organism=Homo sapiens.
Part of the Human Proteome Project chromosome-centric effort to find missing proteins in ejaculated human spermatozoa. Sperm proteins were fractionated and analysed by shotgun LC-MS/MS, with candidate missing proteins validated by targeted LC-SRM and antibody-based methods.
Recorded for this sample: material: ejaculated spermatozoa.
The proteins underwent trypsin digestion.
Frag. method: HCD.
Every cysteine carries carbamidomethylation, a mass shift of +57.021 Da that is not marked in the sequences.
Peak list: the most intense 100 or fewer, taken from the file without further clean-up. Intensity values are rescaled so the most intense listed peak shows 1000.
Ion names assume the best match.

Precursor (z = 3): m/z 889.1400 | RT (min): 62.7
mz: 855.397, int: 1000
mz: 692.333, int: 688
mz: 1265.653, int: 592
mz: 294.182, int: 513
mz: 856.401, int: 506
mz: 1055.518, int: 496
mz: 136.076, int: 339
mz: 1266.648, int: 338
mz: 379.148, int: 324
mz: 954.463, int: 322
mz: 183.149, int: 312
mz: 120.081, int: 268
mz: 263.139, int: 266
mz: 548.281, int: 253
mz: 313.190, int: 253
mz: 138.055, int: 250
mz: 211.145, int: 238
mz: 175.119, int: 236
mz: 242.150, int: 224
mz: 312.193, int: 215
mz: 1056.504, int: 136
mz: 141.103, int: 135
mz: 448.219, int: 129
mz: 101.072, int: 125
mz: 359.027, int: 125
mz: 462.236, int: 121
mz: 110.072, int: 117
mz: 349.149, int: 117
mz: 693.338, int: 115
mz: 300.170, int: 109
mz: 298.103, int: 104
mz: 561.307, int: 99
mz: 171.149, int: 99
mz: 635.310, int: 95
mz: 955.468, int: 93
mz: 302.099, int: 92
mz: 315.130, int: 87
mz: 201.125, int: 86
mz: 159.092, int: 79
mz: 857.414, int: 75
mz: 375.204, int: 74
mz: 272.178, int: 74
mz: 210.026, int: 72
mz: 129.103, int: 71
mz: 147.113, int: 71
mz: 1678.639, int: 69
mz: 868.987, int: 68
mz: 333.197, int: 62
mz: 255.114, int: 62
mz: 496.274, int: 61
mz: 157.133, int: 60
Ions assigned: immonium Q (101.072), immonium F (120.081), immonium Y (136.076), a2 (171.149), y1 (175.119), internal PL-CO (183.149), internal TV (201.125), internal PL (211.145), internal LQ (242.150), internal VY (263.139), internal PLT-H2O (294.182), internal PLT (312.193), internal LQA (313.190), internal QGE (315.130), internal SNF (349.149), internal NFI (375.204), internal VSNF (448.219), internal SNFI (462.236), y5 (548.281), y6 (635.310), y7 (692.333), y7 13C (693.338), y8 (855.397), y8 13C (856.401), y9 (954.463), y9 13C (955.468), y10 (1055.518), y12 (1265.653), y12 13C (1266.648)
Peptide: VVSNFILQALQGEPLTVYGSGSQTR via the M+1 peak
Certainty: 90%
Modified residues: none
Monoisotopic mass: 2663.3919 Da
Bond coverage: 8 of 24
Observed mass: 2664.398 Da (M+1 peak)
Order taken from the database: V1-E13, P14-L15, G21-T24